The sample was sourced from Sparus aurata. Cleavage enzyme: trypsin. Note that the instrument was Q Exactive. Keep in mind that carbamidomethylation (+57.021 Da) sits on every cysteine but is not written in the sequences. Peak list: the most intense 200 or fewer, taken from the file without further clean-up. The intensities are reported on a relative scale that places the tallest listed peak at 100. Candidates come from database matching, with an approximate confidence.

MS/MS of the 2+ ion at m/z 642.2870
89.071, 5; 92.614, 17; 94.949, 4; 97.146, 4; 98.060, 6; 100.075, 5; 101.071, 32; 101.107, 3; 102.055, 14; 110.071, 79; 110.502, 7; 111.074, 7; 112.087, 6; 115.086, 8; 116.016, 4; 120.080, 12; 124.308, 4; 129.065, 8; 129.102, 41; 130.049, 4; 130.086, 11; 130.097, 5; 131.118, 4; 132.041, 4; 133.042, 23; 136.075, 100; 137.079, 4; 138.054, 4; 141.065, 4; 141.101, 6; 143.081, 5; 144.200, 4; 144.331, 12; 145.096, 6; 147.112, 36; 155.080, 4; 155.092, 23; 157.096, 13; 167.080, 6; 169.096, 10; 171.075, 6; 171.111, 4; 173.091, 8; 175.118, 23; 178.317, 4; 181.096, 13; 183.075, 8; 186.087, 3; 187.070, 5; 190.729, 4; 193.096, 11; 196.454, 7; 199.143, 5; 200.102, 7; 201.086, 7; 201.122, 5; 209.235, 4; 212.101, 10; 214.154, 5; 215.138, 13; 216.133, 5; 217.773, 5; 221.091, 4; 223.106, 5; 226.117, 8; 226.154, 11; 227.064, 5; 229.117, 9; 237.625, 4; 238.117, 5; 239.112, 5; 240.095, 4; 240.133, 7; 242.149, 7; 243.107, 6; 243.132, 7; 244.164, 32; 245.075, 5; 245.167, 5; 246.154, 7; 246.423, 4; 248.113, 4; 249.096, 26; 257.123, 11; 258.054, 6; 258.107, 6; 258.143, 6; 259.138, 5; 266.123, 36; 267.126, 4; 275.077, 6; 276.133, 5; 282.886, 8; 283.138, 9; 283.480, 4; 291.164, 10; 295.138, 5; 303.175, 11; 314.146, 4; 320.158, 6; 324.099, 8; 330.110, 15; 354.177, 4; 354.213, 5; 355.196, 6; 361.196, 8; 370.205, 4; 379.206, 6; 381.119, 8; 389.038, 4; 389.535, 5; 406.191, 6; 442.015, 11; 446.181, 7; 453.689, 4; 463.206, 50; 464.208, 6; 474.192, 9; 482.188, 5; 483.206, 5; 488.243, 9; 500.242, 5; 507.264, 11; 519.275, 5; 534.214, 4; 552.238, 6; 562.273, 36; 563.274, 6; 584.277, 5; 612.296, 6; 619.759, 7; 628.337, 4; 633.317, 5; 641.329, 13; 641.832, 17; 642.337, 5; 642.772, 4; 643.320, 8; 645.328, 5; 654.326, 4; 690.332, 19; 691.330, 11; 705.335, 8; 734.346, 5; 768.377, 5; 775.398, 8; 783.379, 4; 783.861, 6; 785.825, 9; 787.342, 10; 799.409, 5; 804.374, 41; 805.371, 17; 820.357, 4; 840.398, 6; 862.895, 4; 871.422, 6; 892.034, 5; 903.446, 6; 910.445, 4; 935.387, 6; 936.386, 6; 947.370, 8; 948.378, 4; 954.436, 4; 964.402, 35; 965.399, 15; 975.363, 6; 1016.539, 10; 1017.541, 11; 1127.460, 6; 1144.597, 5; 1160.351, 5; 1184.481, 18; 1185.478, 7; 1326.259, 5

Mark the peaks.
{"101.071": "Q immonium", "112.087": "R-NH3 immonium", "129.102": "a2", "133.042": "C(cam) immonium", "136.075": "Y immonium", "137.079": "Y immonium iso1", "157.096": "b2", "175.118": "y1", "303.175": "y2", "320.158": "b3", "381.119": "int. GYC", "446.181": "y3-NH3", "463.206": "y3", "464.208": "y3 iso1", "474.192": "y7-NH3++", "562.273": "y4", "563.274": "y4 iso1", "690.332": "y5", "691.330": "y5 iso1", "787.342": "y6-NH3", "804.374": "y6", "805.371": "y6 iso1", "947.370": "y7-NH3", "948.378": "y7-NH3 iso1", "964.402": "y7", "965.399": "y7 iso1", "1127.460": "y8", "1184.481": "y9", "1185.478": "y9 iso1"}

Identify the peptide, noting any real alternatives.
VGYCNQVCQR
Posterior probability: 99%
Competing matches: none close

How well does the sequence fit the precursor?
The deviation from the calculated m/z of 642.2846 is +3.7 ppm.

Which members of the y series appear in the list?
y1, y2, y3, y4, y5, y6, y7, y8 and y9.

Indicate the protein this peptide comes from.
ubiquitinyl hydrolase 1 (USP19, A0A671VAZ6), residues 1021 to 1030.

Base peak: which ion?
The signal at m/z 136.075 corresponds to Y immonium, namely the immonium ion of tyrosine.